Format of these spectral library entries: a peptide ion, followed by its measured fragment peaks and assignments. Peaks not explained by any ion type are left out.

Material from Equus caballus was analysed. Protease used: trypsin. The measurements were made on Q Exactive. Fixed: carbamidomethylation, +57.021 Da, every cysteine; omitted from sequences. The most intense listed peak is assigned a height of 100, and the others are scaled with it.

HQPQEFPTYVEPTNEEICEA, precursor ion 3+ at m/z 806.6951
136.076 = 100 <imm. Y>, 201.088 = 55 <y2-H2O>, 120.082 = 41 <imm. F>, 767.350 = 41 <b6>, 266.126 = 33 <b2>, 290.082 = 32 <int(CE)>, 133.044 = 32 <imm. C(cam)>, 571.238 = 31 <int(PTNEE)>,
947.441 = 28 <b8-H2O>, 620.282 = 25 <b5>, 102.056 = 24 <imm. E>, 181.098 = 23 <int(PT-H2O)>, 442.196 = 23 <int(EPTN)>, 379.130 = 22 <y3>, 110.072 = 20 <imm. H>, 262.087 = 16 <int(CE-CO)>,
1356.623 = 15 <b11>, 502.231 = 15 <int(PQEF)>, 965.447 = 14 <b8>, 1128.512 = 14 <b9>, 199.109 = 14 <int(PT)>, 355.163 = 12 <int(PQE)>, 1227.589 = 12 <b10>, 313.152 = 11 <int(PTN)>,
249.099 = 10 <b2-NH3>, 361.119 = 10 <y3-H2O>, 684.322 = 10 <int(PTNEEI)>, 244.093 = 9 <int(NE)>, 272.071 = 9 <int(CE-H2O)>, 171.113 = 9 <int(PT-CO)>, 373.137 = 8 <int(NEE)>, 216.099 = 8 <int(TN)>,
295.142 = 8 <int(PTN-H2O)>, 555.755 = 7 <b9-H2O^2+>, 219.098 = 6 <y2>, 491.237 = 6 <b4>, 259.094 = 4 <int(EE)>, 226.120 = 4 <int(QP)>
Conf.: 0.99